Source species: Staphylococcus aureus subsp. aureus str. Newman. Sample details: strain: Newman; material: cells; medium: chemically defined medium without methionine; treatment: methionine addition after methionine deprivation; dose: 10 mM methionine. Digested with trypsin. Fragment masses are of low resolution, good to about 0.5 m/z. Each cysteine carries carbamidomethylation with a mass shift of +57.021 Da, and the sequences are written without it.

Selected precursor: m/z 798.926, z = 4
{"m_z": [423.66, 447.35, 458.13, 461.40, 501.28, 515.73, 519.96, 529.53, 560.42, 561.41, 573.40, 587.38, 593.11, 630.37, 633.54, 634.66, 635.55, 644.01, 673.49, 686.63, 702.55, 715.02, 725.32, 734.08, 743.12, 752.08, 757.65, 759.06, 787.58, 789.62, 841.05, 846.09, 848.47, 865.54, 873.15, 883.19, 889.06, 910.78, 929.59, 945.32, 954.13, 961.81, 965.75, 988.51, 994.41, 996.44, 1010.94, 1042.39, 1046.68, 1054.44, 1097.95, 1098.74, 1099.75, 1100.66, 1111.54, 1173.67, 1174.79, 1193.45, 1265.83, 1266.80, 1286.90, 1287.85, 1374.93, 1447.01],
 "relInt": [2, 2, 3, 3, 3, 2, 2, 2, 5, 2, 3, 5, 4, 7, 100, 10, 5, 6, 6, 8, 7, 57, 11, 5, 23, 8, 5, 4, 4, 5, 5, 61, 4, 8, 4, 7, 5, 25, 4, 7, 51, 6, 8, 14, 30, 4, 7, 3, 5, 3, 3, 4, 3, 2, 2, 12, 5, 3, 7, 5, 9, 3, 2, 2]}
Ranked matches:
* IVSFLIKQDEISEVYYPGLTTAHLEQAK - 0.45
* IVSFLIKQDEISEVYYPGLTATHLEQAK - 0.40
Another sequence also explains some of the peaks.
Observed mass: 3191.675 Da
Annotation for the first candidate:
b4	447.35
b5	560.42
y12^2	633.54
b6	673.49
y13^2	715.02
y6	725.32
b13-H2O^2	743.12
b13^2	752.08
y15^2	846.09
b15^2	883.19
y16^2	910.78
b8	929.59
y17^2	954.13
y26^3	994.41
y10	1111.54
b10	1173.67
b10 isotope	1174.79
y12	1265.83
y12 isotope	1266.80
b11	1286.90
b11 isotope	1287.85